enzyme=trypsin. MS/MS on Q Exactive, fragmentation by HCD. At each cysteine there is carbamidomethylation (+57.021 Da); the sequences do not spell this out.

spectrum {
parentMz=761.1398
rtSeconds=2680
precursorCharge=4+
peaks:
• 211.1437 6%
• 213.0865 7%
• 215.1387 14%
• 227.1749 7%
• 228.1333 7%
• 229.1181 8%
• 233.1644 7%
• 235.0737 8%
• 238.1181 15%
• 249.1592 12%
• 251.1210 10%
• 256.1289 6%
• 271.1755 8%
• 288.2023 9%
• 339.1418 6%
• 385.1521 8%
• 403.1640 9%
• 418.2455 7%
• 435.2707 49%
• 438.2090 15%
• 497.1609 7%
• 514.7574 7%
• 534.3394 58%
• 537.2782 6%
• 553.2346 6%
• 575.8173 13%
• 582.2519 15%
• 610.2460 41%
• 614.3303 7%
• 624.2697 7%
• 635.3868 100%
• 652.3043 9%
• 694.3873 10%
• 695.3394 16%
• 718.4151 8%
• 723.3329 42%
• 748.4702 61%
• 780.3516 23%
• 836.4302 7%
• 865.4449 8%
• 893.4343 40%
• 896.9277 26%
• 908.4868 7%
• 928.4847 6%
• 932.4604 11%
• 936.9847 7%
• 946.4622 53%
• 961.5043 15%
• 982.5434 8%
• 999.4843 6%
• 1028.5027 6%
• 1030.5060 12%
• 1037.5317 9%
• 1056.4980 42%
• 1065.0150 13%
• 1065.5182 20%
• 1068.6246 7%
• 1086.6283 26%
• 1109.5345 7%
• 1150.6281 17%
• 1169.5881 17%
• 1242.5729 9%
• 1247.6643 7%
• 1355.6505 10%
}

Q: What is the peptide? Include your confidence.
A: IDDEHIGIYIADVSGHGVPASM[+15.9949]LTVFLR
Match confidence: near certain

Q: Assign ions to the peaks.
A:
- 215.1387: internal LT
- 229.1181: b2
- 235.0737: internal SM[+15.9949]
- 238.1181: internal PAS-H2O
- 256.1289: internal PAS
- 271.1755: y2-NH3
- 288.2023: y2
- 339.1418: internal SGHG
- 403.1640: internal PASM[+15.9949]
- 418.2455: y3-NH3
- 435.2707: y3
- 497.1609: internal DDEH
- 534.3394: y4
- 575.8173: y10++
- 582.2519: a5
- 610.2460: b5
- 635.3868: y5
- 695.3394: a6
- 723.3329: b6
- 748.4702: y6
- 780.3516: b7
- 865.4449: a8
- 893.4343: b8
- 896.9277: b17++
- 936.9847: y18++
- 946.4622: b18++
- 982.5434: y8
- 1028.5027: a9
- 1030.5060: b20++
- 1056.4980: b9
- 1065.0150: b21-H2O++
- 1065.5182: b21-H2O++ isotope
- 1086.6283: y10-CH4SO
- 1150.6281: y10
- 1169.5881: b10
- 1355.6505: b12

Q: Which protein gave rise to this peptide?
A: PAS/PAC sensor protein (Cthe_2166, A3DHD9, Acetivibrio thermocellus), residues 183 to 210.

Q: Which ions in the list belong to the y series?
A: y2, y3, y4, y5, y6, y8, y10 and y18.

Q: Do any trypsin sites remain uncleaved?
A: Missed cleavages: none.

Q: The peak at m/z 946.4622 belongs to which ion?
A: The peak at m/z 946.4622 comes from b18++, that is, the first 18 residues (IDDEHIGIYIADVSGHGV), charge 2+.